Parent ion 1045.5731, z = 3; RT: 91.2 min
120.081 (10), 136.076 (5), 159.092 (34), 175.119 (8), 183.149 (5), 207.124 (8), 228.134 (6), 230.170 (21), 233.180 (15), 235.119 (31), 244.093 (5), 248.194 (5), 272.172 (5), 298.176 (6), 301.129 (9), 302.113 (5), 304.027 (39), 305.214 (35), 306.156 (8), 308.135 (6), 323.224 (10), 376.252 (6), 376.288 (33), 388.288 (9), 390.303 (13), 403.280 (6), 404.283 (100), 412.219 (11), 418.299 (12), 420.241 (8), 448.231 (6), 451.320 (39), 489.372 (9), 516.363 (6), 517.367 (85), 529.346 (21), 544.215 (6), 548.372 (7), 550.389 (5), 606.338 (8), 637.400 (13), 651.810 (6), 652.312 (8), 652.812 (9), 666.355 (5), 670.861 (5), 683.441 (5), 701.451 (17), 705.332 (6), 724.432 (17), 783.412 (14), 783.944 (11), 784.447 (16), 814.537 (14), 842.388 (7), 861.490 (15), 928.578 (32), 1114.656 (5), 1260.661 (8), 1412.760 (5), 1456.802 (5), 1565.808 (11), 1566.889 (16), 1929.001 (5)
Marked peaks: {"y1 +K[+304.2071]": 451.320, "y2 +W": 637.400, "y3 +S": 724.432, "y4 +H": 861.490, "y8": 1260.661, "y9++ +A": 666.355, "y11 +PH": 1565.808, "y11++": 783.412, "b1 +[+304.2071]-V": 404.283, "b2 +I": 517.367, "b4 +PS": 701.451, "b5 +I": 814.537, "b6 +N": 928.578, "b7 +W": 1114.656, "b11": 1456.802, "b4-H2O": 683.441, "a1": 376.288, "a2": 489.372, "internal-PH-CO": 207.124, "internal-IN": 228.134, "internal-PH": 235.119, "internal-GGE": 244.093, "internal-IPS": 298.176, "internal-NW": 301.129, "internal-PHA": 306.156, "internal-PSIN": 412.219, "internal-PHAAA": 448.231, "imm(W)": 159.092, "whole tag": 305.214}
Match: [+304.2071]-VIPSINWGGEVIPHAAAQEHSWK[+304.2071] [99%]
Elemental formula: C132[13C]14H222N34[15N]4O38; Monoisotopic mass: 3133.6958 Da; Bond coverage: 14 of 22; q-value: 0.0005; Protein match: Bile acid-CoA:amino acid N-acyltransferase (Baat, Q63276); Location: 380-402; Species: Rattus norvegicus; Precursor neutral mass: 3133.697 Da; Cleavage: one end was not made by the enzyme

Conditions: This sample is of Rattus norvegicus origin. Experimental condition: strain: Wistar (RjHan:WI), male; material: liver; fraction: 1. The sample was digested using trypsin. The measurements used Q Exactive HF as the mass spectrometer and HCD for fragmentation.